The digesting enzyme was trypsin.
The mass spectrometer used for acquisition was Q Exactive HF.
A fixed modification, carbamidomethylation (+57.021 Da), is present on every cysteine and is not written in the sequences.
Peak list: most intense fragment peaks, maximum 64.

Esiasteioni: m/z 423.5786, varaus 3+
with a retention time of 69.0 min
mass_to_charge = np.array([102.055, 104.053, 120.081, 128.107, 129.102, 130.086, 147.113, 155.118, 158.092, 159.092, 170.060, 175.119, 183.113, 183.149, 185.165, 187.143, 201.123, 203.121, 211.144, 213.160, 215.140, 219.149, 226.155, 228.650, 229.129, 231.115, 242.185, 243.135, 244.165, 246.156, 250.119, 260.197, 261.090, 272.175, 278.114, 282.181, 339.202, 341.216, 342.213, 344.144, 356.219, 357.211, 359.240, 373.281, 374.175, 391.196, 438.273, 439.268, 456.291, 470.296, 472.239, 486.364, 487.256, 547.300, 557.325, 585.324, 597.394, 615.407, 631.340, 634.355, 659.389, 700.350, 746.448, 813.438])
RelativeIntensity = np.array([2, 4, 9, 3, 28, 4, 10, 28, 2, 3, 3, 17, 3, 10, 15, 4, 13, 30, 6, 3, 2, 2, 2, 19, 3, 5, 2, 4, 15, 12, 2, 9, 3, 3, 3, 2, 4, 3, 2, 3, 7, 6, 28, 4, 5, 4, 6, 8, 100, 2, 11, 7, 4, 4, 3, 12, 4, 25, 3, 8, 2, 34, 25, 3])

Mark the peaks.
102.055 -> immonium E; 158.092 -> y1-NH3; 175.119 -> y1; 183.149 -> internal-IP-CO; 201.123 -> a2; 211.144 -> internal-IP; 228.650 -> y4^2; 229.129 -> y2-NH3; 242.185 -> internal-LK; 246.156 -> y2; 282.181 -> internal-PLA; 339.202 -> b3-H2O; 342.213 -> y3-NH3; 344.144 -> internal-VED; 357.211 -> b3; 359.240 -> y3; 438.273 -> b4-H2O; 439.268 -> y4-NH3; 456.291 -> y4; 470.296 -> internal-LKVE; 472.239 -> internal-KVED; 557.325 -> a5; 585.324 -> b5; 700.350 -> b6; 813.438 -> b7

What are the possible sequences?
DLKVEDIPLAR (prob. 0.99)

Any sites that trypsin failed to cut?
Uncut after K3; total 1.

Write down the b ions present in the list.
b3, b5, b6 and b7.